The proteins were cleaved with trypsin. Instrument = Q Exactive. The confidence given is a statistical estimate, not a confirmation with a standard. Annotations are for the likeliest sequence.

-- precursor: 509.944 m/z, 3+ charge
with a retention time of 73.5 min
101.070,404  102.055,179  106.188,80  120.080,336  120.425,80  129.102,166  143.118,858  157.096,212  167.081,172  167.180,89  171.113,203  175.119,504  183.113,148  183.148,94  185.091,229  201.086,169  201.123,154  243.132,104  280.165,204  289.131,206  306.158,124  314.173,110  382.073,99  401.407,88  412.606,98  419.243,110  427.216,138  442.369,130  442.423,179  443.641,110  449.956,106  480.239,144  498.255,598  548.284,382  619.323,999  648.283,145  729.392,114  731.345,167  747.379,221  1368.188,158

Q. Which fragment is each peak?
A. imm Q 101.070, imm E 102.055, a2 143.118, int(PS-28) 157.096, int(PS-18) 167.081, b2 171.113, y1 175.119, int(SL-18) 183.113, int(PS) 185.091, int(EA) 201.086, int(SL) 201.123, int(LE) 243.132, y2-17 289.131, y2 306.158, int(LEA) 314.173, y3 419.243, int(PSLE) 427.216, int(PSLEA) 498.255, y4 548.284, y5 619.323, y6 747.379

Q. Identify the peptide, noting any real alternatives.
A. AVPSLEALQAELMR - 99%

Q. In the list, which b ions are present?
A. b2.

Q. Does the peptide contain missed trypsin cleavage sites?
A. No site was missed.

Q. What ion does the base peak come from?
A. At m/z 619.323 the ion is y5, which denotes the last 5 residues (AELMR), charge 1+.

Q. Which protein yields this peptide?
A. PDZ domain-containing protein (HMPREF9195_01421, A0AA87TGD0, Treponema medium), residues 415 to 428.